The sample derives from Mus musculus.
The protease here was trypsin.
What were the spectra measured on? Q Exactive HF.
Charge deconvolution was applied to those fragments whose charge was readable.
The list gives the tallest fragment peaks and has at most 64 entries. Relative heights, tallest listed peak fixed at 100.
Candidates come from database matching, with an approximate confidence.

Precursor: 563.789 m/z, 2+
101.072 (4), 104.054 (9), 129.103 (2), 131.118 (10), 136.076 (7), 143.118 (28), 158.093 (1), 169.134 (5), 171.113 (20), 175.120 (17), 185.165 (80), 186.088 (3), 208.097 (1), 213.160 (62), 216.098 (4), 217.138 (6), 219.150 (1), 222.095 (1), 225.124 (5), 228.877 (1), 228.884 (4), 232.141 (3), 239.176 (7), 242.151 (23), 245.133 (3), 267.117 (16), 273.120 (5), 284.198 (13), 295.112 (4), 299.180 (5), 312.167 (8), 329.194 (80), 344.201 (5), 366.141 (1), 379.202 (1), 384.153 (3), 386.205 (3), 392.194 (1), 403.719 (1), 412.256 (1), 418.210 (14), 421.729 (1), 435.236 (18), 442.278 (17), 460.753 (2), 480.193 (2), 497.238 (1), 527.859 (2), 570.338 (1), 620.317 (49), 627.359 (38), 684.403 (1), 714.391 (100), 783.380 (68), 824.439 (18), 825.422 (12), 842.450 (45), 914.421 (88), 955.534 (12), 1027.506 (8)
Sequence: VLMYGQPYR
Posterior probability: 99%
Modified residues: none; Calculated mass: 1125.5641 Da; Intensity explained: 49%; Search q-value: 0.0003; Protein: Seipin (Bscl2, Q9Z2E9); Organism: Mus musculus; Observed mass: 1125.563 Da; Residues whose order the peaks leave open: G5-Q6, P7-Y8
What each peak is: 914.421 (y7); 185.165 (a2); 783.380 (y6); 213.160 (b2); 620.317 (y5); 435.236 (y3); 175.120 (y1); 267.117 (int MY-CO); 418.210 (y3-NH3); 104.054 (M immonium); 1027.506 (y8); 136.076 (Y immonium); 217.138 (int LM-CO); 344.201 (b3); 101.072 (Q immonium); 295.112 (int MY); 245.133 (int LM); 186.088 (int GQ); 480.193 (int MYGQ); 158.093 (y1-NH3); 392.194 (y6²⁺)